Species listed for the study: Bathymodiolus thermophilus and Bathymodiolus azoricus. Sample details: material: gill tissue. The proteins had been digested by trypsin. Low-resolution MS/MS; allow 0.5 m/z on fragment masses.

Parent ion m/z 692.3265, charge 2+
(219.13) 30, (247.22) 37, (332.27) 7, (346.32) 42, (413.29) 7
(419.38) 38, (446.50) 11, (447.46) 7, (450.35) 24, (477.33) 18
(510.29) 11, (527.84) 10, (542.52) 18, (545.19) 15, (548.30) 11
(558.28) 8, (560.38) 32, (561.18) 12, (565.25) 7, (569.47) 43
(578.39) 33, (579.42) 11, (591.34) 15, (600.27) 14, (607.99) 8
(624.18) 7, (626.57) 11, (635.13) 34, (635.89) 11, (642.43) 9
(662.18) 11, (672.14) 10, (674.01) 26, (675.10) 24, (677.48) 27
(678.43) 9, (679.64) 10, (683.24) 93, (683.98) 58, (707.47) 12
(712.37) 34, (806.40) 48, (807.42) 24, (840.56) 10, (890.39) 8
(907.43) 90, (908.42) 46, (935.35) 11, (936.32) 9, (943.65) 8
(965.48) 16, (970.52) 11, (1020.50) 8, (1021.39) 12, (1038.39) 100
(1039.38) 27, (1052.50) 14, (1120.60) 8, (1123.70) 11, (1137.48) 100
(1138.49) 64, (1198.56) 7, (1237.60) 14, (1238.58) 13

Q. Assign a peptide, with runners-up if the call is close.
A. FVVMTEEESANK
Certainty: near certain, 99%

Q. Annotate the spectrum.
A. 1038.39 (y9) | 1137.48 (y10) | 683.24 (precursor-H2O^2+) | 907.43 (y8) | 1138.49 (y10 M+1) | 806.40 (y7) | 908.42 (y8 M+1) | 569.47 (y10^2+) | 346.32 (b3) | 419.38 (y4) | 247.22 (b2) | 578.39 (b5) | 560.38 (b5-H2O) | 219.13 (a2) | 1039.38 (y9 M+1) | 677.48 (y6) | 807.42 (y7 M+1) | 477.33 (b4) | 965.48 (b8) | 1237.60 (b11) | 1052.50 (b9) | 1238.58 (b11 M+1) | 707.47 (b6) | 1123.70 (b10) | 548.30 (y5) | 579.42 (b5 M+1) | 678.43 (y6 M+1) | 890.39 (y8-NH3) | 1020.50 (y9-H2O) | 1120.60 (y10-NH3) | 332.27 (y3)